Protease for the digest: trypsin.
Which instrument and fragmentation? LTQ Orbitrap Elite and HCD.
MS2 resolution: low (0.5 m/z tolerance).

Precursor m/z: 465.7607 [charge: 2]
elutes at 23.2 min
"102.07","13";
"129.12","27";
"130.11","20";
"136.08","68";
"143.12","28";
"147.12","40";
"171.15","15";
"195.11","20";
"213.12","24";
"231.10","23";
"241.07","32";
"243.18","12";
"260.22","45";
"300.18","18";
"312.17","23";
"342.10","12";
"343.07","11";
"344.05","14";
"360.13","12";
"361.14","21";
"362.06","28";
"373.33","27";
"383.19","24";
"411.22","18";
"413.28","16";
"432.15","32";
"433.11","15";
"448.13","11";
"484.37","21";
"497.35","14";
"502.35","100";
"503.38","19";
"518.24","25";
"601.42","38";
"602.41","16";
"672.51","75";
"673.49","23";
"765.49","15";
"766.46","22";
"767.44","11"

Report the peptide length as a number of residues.
Number of residues: 8.

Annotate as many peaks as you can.
147.12 (y1 +K); 260.22 (y2 +L); 373.33 (y3 +I); 502.35 (y4 +E); 601.42 (y5 +V); 672.51 (y6 +A); 129.12 (y1-H2O); 243.18 (y2-NH3); 484.37 (y4-H2O); 241.07 (b2-H2O); 312.17 (b3-H2O); 411.22 (b4-H2O); 766.46 (b7-H2O); 102.07 (a1); 231.10 (a2); 503.38 (y4+i); 602.41 (y5+i); 673.49 (y6+i); 767.44 (b7-H2O+i)

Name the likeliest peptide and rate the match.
{"EEAVEILK": "99%"}

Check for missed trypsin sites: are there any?
Count: 0.

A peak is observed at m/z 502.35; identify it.
m/z 502.35 represents y4, namely the last 4 residues (EILK), charge 1+.